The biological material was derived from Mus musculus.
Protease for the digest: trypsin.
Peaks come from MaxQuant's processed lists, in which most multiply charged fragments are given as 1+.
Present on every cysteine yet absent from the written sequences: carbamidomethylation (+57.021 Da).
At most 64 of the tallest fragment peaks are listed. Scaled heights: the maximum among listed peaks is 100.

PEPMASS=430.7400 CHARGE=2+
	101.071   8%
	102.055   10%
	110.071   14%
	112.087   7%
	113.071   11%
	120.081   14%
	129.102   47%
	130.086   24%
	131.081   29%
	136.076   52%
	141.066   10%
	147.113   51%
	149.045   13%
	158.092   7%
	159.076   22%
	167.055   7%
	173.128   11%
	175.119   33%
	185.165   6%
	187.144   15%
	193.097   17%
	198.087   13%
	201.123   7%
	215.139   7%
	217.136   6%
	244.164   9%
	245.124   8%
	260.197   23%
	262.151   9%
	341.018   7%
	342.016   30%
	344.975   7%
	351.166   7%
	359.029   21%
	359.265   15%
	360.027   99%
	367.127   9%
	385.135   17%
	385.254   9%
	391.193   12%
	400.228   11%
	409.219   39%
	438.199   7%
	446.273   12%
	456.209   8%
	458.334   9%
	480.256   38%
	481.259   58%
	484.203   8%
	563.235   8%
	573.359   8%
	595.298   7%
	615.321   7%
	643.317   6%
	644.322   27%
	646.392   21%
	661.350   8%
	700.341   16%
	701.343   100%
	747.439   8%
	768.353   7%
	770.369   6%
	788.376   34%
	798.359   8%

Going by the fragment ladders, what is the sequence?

The 2+ precursor at m/z 430.7400 corresponds to a neutral mass of 859.465 Da.

Reading from the C-terminal end, the y series starts at water plus a proton (19.018):
y1 147.113: +128.095 = K
y2 260.197: +113.084 = L/I
y3 359.265: +99.068 = V
y4 458.334: +99.069 = V
y5 573.359: +115.025 = D
Mass difference, last y ion to MH+: 287.11 = a gap that may be T + W (this step gives no order)

Combined: <gap 287.11>DVVLK. These steps give only the mass of each gap. Any L could be I.

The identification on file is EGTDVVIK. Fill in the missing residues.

- EGT: calculated 287.112, observed 287.11
Calculated mass 859.465 Da; observed 859.465 Da.

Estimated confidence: 99%
Fragment assignments: 147.113: y1, 260.197: y2, 359.265: y3, 458.334: y4, 573.359: y5, 129.102: y1-H2O, 130.086: y1-NH3, 385.135: b4-H2O, 484.203: b5-H2O, 102.055: a1, 159.076: a2